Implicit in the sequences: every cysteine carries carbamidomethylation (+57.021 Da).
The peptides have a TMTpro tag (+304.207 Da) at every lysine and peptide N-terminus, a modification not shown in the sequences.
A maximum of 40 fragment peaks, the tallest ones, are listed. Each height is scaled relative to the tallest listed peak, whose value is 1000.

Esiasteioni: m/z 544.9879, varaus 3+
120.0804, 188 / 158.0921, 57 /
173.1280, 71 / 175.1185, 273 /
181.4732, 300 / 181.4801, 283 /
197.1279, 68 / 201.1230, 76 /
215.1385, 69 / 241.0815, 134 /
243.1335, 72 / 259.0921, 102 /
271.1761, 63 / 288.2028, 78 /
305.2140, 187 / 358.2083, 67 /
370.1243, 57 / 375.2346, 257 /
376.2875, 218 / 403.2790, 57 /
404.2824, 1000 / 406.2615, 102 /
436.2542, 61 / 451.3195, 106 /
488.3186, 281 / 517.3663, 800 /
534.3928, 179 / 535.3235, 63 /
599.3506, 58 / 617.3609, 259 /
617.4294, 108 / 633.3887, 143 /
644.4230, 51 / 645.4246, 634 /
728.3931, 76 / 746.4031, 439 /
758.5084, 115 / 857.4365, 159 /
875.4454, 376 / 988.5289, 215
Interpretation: VLQLEEELSLR (very strong, 99%)
Modified residues: only the fixed ones
Theoretical neutral mass: 1631.9419 Da
Bond coverage: 10 of 10
Peak assignments:
m/z 158.0921: y1-NH3
m/z 173.1280: int(LS-CO)
m/z 175.1185: y1
m/z 201.1230: int(LS)
m/z 215.1385: int(LE-CO)
m/z 241.0815: int(EE-H2O)
m/z 243.1335: int(LE)
m/z 259.0921: int(EE)
m/z 271.1761: y2-NH3
m/z 288.2028: y2
m/z 305.2140: intact tag
m/z 358.2083: y3-NH3
m/z 375.2346: y3
m/z 376.2875: a1
m/z 404.2824: b1
m/z 488.3186: y4
m/z 517.3663: b2
m/z 599.3506: y5-H2O
m/z 617.3609: y5
m/z 617.4294: a3
m/z 645.4246: b3
m/z 728.3931: y6-H2O
m/z 746.4031: y6
m/z 758.5084: b4
m/z 857.4365: y7-H2O
m/z 875.4454: y7
m/z 988.5289: y8

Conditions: The study's record names Homo sapiens and Mus musculus. Protein digestion was performed with trypsin. The mass spectrometer used was Orbitrap Eclipse, with HCD as the fragmentation method.